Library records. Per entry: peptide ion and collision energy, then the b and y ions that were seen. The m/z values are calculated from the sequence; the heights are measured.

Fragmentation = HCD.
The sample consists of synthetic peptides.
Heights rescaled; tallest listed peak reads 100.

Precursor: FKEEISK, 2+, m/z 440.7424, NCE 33
147.1128 | 21 y1
234.1448 | 49 y2
276.1707 | 15 b2
347.2289 | 18 y3
367.2082 | 28 y6++
405.2133 | 9 b3
476.2715 | 17 y4
534.2559 | 9 b4
605.3141 | 100 y5
647.3399 | 5 b5
733.4091 | 47 y6

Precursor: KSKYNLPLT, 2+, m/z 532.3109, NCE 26
120.0655 | 12 y1
216.1343 | 2 b2
233.1496 | 4 y2
330.2024 | 44 y3
344.2292 | 3 b3
367.7134 | 2 b6++
416.2398 | 46 b7++
443.2864 | 4 y4
472.7818 | 100 b8++
507.2926 | 2 b4
621.3355 | 3 b5
734.4196 | 45 b6
831.4723 | 4 b7
848.4876 | 4 y7
935.5197 | 10 y8
944.5564 | 11 b8

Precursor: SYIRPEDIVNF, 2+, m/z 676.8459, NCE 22
166.0863 | 54 y1
251.1026 | 5 b2
280.1292 | 56 y2
379.1976 | 8 y3
431.2087 | 2 b7++
487.7507 | 13 b8++
492.2816 | 2 y4
520.2878 | 7 b4
537.2849 | 22 b9++
594.3064 | 24 b10++
746.3832 | 2 b6
833.4039 | 4 y7
861.4101 | 13 b7
974.4942 | 53 b8
989.5051 | 3 y8
1073.5626 | 100 b9
1102.5891 | 3 y9
1187.6055 | 13 b10

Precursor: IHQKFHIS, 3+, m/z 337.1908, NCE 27
106.0499 | 34 y1
110.0706 | 100 immonium H
219.1339 | 19 y2
251.1503 | 51 b2
356.1928 | 8 y3
379.2088 | 10 b3
396.2192 | 67 b6++
448.7405 | 52 y7++
503.2613 | 7 y4
631.3562 | 9 y5
654.3722 | 12 b5
759.4148 | 6 y6

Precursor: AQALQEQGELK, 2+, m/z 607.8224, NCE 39
147.1128 | 22 y1
200.1030 | 100 b2
260.1969 | 31 y2
271.1401 | 47 b3
384.2242 | 2 b4
389.2395 | 4 y3
446.2609 | 25 y4
574.3195 | 13 y5
703.3621 | 18 y6
831.4207 | 12 y7
944.5048 | 11 y8
1015.5419 | 18 y9

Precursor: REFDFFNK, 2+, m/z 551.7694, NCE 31
147.1128 | 25 y1
261.1557 | 34 y2
286.1510 | 3 b2
408.2242 | 6 y3
433.2194 | 4 b3
548.2463 | 100 b4
555.2925 | 11 y4
695.3148 | 73 b5
842.3832 | 59 b6
956.4261 | 34 b7

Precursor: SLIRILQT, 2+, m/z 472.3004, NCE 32
120.0655 | 44 y1
201.1234 | 39 b2
235.6579 | 7 b4++
248.1241 | 12 y2
292.2000 | 6 b5++
470.3085 | 43 b4
583.3926 | 57 b5
630.3933 | 25 y5
696.4767 | 100 b6
743.4774 | 92 y6
824.5353 | 47 b7

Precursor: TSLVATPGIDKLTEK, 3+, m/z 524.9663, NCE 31
147.1128 | 4 y1
189.0870 | 20 b2
276.1554 | 2 y2
302.1711 | 8 b3
377.2031 | 3 y3
401.2395 | 2 b4
452.2609 | 3 y8++
472.2766 | 1 b5
490.2871 | 2 y4
500.7873 | 100 y9++
542.3058 | 8 b11++
551.3112 | 24 y10++
586.8297 | 19 y11++
618.3821 | 5 y5
636.3639 | 17 y12++
692.9059 | 7 y13++
733.4091 | 6 y6
736.4219 | 2 y14++
846.4931 | 2 y7
903.5146 | 7 y8
1000.5673 | 32 y9
1101.6150 | 4 y10
1172.6521 | 5 y11